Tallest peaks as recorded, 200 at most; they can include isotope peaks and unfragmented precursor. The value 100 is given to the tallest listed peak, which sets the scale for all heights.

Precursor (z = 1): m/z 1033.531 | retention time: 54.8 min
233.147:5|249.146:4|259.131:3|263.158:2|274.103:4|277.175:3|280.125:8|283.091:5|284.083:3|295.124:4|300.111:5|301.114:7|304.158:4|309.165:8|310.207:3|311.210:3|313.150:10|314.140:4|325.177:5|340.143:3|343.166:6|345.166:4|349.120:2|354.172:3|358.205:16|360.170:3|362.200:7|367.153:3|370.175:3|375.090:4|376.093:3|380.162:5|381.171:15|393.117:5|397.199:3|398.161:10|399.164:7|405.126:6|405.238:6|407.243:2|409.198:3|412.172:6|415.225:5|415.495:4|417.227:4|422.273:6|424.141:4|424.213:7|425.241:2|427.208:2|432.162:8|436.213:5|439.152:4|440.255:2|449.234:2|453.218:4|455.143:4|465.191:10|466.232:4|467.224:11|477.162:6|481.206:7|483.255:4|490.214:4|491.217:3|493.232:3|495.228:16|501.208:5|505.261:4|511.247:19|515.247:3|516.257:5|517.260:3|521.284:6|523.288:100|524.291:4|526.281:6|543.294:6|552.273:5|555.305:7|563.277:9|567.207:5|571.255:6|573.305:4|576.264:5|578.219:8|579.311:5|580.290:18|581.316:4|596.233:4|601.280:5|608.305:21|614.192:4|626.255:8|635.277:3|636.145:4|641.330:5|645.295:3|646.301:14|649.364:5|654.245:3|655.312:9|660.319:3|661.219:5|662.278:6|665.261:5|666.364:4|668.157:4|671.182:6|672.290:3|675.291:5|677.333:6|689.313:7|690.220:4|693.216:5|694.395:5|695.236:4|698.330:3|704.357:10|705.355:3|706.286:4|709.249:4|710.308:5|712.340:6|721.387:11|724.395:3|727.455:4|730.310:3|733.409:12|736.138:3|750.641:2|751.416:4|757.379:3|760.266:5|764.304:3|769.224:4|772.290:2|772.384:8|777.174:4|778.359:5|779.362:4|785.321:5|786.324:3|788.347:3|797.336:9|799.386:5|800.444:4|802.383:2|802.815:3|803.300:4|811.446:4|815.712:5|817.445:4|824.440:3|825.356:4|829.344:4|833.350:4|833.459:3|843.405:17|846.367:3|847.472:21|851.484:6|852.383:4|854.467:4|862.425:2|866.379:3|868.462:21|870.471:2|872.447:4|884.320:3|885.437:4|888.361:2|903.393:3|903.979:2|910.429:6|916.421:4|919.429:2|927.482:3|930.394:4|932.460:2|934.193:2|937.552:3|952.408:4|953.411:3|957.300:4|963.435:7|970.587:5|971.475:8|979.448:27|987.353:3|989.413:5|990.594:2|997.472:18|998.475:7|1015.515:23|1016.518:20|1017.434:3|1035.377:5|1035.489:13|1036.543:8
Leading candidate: GENPIPIFF
Confidence: 99%
Mods: none | Calculated mass: 1032.5280 Da | Bonds covered: 7 of 8 | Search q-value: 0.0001 | Protein's organism: Homo sapiens | Precursor neutral mass: 1032.524 Da | Residues the ladder does not order: G1-E2
Annotated peaks:
- b3, 301.114
- y2, 313.150
- int(PIF), 358.205
- a4, 370.175
- b4-H2O, 380.162
- b4, 398.161
- a5, 483.255
- b5-H2O, 493.232
- b5, 511.247
- y4, 523.288
- y4 13C, 524.291
- b6, 608.305
- b7-NH3, 704.357
- b7-NH3 13C, 705.355
- b7, 721.387
- y6, 733.409
- y7, 847.472
- b8, 868.462
- prec-H2O, 1015.515
- prec-H2O 13C, 1016.518

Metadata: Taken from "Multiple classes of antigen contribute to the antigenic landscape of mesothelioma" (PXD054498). The sample was prepared from Homo sapiens. Recorded for this sample: material: pleural effusion cells; clinical group: epithelioid malignant pleural mesothelioma; extract: HLA class I peptides (W6/32 immunoprecipitation). The peptides were not produced by a protease digestion step. Data acquired on Bruker Daltonics timsTOF series.